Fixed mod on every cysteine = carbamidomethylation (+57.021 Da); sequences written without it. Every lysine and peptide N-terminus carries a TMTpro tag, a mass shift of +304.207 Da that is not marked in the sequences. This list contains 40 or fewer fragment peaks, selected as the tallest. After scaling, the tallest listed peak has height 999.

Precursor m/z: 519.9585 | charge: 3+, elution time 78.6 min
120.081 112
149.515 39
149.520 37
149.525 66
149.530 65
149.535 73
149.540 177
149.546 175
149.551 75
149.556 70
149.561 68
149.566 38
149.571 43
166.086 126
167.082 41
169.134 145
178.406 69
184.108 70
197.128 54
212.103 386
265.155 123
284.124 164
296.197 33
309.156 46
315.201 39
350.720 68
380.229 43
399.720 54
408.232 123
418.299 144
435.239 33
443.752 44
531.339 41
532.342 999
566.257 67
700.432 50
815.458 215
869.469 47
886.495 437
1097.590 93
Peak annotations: y1 +F (166.086); y2 +V (265.155); b1 +L (418.299); b2 +N (532.342); b4 +PA (700.432); b5 +D (815.458); b6 +A (886.495); b8 +PN (1097.590); b6-NH3 (869.469); internal PV-CO (169.134); internal NP-CO (184.108); internal PV (197.128); internal NP (212.103); internal PAD (284.124); internal PVV (296.197); internal PNP (309.156); internal PADAPN (566.257); imm. F (120.081)
Matches:
1. LNPADAPNPVVF	99%
Modifications: only the fixed ones
Chemical formula: C66[13C]7H113N15[15N]2O20
Precursor mass error: +0.9 ppm
Explained intensity: 69%

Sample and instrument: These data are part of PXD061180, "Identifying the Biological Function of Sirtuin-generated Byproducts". Source organism: Homo sapiens. Conditions of this sample: strain: HCT116; material: cell lysate; extract: soluble fraction after 48-58 °C heat gradient; multiplexed treatments: water control, O-acetyl-ADP-ribose, ADP-ribose, nicotinamide, NAD, AMP (1 mM each). Protease: trypsin. The spectra come from Orbitrap Fusion Lumos, and fragmentation was by HCD.